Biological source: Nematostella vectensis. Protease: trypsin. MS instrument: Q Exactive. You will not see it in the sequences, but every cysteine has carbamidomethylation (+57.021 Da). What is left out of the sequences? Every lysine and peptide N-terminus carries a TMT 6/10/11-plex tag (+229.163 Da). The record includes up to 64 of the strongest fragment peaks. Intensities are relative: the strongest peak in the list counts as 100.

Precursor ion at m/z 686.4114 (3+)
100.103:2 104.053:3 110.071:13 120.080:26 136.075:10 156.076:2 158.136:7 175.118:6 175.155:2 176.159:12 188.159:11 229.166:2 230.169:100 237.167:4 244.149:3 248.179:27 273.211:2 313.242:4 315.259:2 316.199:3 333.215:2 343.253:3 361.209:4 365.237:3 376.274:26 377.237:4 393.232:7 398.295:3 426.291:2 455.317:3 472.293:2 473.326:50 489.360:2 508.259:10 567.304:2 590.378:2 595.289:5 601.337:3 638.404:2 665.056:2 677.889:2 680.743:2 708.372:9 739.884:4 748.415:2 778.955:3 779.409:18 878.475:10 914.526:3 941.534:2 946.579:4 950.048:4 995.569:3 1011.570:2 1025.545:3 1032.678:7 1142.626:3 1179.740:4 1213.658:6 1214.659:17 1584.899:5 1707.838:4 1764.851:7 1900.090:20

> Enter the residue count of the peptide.
It contains 12 residues.

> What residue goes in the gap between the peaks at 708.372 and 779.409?
Here the gap is 71.037, a match for alanine (A) with its residue mass of 71.037.

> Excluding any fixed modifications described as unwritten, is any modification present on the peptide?
Negative.

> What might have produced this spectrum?
1. YDSLAVFTTKPK (99%)

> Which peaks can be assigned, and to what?
y1 (376.274) | y2 (473.326) | y2²⁺ (237.167) | y5 (1032.678) | y6 (1179.740) | y6²⁺ (590.378) | b1 (393.232) | b2 (508.259) | b3 (595.289) | b4 (708.372) | b5 (779.409) | b6 (878.475) | b7 (1025.545) | b10 (1584.899) | y2-H2O (455.317) | a1 (365.237) | F immonium (120.080) | Y immonium (136.075) | whole tag (230.169)

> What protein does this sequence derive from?
Uncharacterized protein (NEMVEDRAFT_v1g202038, A7RTS7), residues 563 to 574.